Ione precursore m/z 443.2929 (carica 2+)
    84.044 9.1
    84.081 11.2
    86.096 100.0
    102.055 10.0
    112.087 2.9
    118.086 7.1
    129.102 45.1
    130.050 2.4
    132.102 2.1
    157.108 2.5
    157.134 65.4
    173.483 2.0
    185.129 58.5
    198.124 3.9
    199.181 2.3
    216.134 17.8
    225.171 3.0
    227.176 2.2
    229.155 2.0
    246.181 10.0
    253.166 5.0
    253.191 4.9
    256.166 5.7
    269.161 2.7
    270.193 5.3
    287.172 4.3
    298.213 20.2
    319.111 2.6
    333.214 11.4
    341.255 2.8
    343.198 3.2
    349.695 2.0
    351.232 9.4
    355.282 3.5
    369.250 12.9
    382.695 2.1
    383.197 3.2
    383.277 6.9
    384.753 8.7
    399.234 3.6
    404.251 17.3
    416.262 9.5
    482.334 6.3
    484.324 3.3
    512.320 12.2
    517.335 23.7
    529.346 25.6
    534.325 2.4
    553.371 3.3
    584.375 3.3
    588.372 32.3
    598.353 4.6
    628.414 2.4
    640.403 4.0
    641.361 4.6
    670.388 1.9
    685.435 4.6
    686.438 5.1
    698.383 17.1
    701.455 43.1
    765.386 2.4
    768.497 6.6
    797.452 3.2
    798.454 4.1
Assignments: 84.081 immonium K-NH3; 86.096 immonium L/I; 118.086 y1; 157.134 a2; 185.129 b2; 198.124 int. SK-H2O; 199.181 int. LL-CO; 216.134 int. SK; 227.176 int. LL; 229.155 y2-NH3; 246.181 y2; 256.166 int. ALA; 269.161 int. ASK-H2O; 287.172 int. ASK; 298.213 b3; 333.214 y3; 341.255 a4; 343.198 int. ALAS; 351.232 y7 2+; 369.250 b4; 384.753 b8 2+; 404.251 y4; 482.334 b5; 517.335 y5; 553.371 b6; 588.372 y6; 640.403 b7; 701.455 y7; 768.497 b8
Assignment: ALLALASKV [99%]
Formula: C41H76N10O11 | Theoretical neutral mass: 884.5695 Da | Share of listed intensity explained: 69% | Organism: Homo sapiens | Measured neutral mass: 884.571 Da
Probable co-eluting peptide: RLLEEGVLRQI, 3+, precursor 442.60. Ions: 132.102 y1; 270.193 b2; 383.277 b3; 416.262 y3; 512.320 b4; 529.346 y4; 628.414 y5; 641.361 b5; 685.435 y6; 698.383 b6; 797.452 b7

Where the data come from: The sample material stems from Homo sapiens. Experimental condition: run type: fraction series; strain: SK-N-MC expressing HLA-A*02:01; material: cells; health: Ewing sarcoma; treatment: interferon gamma; dose: 100 IU/mL; time: 24 h; extract: HLA class I peptides (bb7.2 immunoprecipitation); fraction: 4. The peptides were measured without protease digestion. For these measurements the instrument was Orbitrap Fusion and fragmentation was done by HCD.